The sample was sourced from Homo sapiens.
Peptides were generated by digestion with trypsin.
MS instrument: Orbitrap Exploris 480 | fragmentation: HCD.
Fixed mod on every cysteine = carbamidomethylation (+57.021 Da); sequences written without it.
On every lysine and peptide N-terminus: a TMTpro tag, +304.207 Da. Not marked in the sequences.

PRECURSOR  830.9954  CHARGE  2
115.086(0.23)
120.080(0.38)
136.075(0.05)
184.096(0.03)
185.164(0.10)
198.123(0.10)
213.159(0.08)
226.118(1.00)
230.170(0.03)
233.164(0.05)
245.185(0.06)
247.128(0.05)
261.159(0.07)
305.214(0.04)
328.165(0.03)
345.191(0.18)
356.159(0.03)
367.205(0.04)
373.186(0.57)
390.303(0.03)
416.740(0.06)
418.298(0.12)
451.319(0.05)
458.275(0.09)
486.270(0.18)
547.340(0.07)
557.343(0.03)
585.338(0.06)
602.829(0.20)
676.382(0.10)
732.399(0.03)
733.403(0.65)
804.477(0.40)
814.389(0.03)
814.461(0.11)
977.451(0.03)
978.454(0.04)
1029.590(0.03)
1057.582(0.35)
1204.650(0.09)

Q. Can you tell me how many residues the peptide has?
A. Length: 12 residues.

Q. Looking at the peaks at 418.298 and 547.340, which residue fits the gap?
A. Delta = 129.042; match: glutamate (E) (residue mass 129.043).

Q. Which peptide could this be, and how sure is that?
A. IEEGVPQFLVLI [0.99]

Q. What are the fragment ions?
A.
ion	m/z
y2	245.185
b1	418.298
b2	547.340
b3	676.382
b4	733.403
b7	1057.582
b8	1204.650
b5-H2O	814.461
a1	390.303
a7	1029.590
int(PQF)	373.186
int(PQFL)	486.270
int(PQFLV)	585.338
imm(F)	120.080
tag ion	305.214

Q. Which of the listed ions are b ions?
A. b1, b2, b3, b4, b7 and b8.